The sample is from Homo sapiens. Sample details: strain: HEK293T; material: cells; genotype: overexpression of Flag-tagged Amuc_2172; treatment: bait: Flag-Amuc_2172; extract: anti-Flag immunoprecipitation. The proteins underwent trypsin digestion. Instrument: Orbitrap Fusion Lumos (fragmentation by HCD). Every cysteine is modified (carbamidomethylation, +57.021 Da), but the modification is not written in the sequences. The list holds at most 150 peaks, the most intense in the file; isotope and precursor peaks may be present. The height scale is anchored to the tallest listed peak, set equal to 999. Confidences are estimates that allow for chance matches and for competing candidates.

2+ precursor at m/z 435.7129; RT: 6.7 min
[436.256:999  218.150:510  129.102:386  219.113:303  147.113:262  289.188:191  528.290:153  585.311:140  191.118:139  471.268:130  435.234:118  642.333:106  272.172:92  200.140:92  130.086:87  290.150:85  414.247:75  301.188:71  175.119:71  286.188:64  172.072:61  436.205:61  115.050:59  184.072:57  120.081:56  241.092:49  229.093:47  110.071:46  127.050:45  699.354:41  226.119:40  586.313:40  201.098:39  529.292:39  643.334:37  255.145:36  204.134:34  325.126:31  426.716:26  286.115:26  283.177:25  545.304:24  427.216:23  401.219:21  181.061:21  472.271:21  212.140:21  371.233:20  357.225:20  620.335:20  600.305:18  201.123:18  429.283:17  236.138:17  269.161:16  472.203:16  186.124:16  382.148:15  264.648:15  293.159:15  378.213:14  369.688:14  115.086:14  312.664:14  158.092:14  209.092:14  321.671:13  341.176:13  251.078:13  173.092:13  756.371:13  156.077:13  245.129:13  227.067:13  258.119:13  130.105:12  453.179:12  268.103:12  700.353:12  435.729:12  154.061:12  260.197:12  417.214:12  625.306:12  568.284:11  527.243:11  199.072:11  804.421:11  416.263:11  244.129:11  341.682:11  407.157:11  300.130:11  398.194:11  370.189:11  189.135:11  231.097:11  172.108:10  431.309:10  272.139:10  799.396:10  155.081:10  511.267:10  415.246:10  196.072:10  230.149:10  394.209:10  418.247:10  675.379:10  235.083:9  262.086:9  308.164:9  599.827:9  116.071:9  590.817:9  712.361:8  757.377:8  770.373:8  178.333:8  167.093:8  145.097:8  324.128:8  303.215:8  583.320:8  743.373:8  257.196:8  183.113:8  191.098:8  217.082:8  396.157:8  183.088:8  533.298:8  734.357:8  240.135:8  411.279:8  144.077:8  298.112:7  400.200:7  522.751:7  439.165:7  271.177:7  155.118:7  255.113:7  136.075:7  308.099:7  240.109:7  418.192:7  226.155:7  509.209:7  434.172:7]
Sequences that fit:
1) GGGGGGGGGAPR(+14.02), 0.80
Assignments: 115.050: b2, 144.077: a3, 154.061: b3-H2O, 172.072: b3, 172.108: y1-NH3, 189.135: y1, 201.098: a4, 226.119: int(GAP), 229.093: b4, 258.119: a5, 264.648: y6²⁺, 268.103: b5-H2O, 269.161: y2-NH3, 286.115: b5, 286.188: y2, 293.159: y7²⁺, 321.671: y8²⁺, 325.126: b6-H2O, 357.225: y3, 382.148: b7-H2O, 414.247: y4, 415.246: y4 13C, 439.165: b8-H2O, 471.268: y5, 472.271: y5 13C, 511.267: y6-NH3, 528.290: y6, 529.292: y6 13C, 568.284: y7-NH3, 585.311: y7, 586.313: y7 13C, 625.306: y8-NH3, 642.333: y8, 643.334: y8 13C, 699.354: y9, 700.353: y9 13C, 756.371: y10, 757.377: y10 13C